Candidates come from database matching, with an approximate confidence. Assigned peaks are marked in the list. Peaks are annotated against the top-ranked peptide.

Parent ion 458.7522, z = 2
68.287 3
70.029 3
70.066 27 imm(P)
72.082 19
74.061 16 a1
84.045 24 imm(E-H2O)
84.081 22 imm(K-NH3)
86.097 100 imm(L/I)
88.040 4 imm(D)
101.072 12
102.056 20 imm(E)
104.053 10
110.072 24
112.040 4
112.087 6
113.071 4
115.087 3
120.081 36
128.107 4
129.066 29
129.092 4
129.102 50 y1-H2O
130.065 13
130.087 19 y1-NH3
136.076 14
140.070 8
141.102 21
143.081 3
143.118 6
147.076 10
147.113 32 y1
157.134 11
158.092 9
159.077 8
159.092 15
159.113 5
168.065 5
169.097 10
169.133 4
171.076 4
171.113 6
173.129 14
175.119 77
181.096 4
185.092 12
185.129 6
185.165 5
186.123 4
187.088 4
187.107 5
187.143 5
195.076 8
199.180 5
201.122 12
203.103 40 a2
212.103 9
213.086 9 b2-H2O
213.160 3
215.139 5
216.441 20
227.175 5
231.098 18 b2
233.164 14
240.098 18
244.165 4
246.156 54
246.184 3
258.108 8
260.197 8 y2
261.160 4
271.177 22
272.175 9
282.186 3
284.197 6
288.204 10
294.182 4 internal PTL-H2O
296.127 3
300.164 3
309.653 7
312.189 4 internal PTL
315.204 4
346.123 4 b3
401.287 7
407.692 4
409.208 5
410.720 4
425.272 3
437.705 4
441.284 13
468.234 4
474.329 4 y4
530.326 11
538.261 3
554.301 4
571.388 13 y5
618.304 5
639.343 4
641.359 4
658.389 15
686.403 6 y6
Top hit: TEDPTLLK [very strong, 98%]
Modified residues: none; Chemical formula: C40H69N9O15; Calculated mass: 915.4913 Da; Bonds covered: 5 of 7; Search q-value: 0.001; Protein match: Protein Hook homolog 2 (Hook2, Q7TMK6); Position in protein: 531-538; Protein's organism: Mus musculus; Measured neutral mass: 915.490 Da; Order taken from the database: T1-E2, T5-L6

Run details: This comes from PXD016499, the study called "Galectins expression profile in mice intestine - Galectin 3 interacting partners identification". Sample organism: Mus musculus. Experimental condition: strain: C57BL/6; material: jejunum enterocytes. Proteolysis was carried out with trypsin. The spectra were recorded with HCD fragmentation.